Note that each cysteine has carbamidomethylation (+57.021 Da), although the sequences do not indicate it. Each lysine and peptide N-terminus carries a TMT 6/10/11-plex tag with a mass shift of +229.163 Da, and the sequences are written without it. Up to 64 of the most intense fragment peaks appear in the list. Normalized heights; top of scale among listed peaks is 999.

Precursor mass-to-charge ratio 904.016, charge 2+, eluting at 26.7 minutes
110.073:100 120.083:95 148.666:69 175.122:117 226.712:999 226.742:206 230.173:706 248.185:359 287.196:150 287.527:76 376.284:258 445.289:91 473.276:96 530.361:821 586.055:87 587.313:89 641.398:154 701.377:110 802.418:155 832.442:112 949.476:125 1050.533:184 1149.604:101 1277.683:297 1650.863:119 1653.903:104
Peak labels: 120.083 is imm. F, 230.173 is cleaved tag, 287.196 is b1, 376.284 is y1, 445.289 is a2, 473.276 is b2, 530.361 is y3, 587.313 is b4, 641.398 is y4-NH3, 701.377 is b5, 802.418 is b6, 949.476 is b7, 1050.533 is b8, 1149.604 is b9, 1277.683 is b10
Shortlist:
1. GWGGNTFTVQPGK 99%
Theoretical neutral mass: 1805.9830 Da
Backbone bonds with an ion: 10 of 12
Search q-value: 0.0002
Residues whose order the peaks leave open: P11-G12

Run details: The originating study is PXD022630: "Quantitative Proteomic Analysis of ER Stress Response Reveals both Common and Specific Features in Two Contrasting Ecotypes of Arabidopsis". Taxon: Arabidopsis thaliana. Experimental condition: material: whole seedlings. The proteins underwent trypsin digestion. Recorded with HCD fragmentation (instrument: Q Exactive).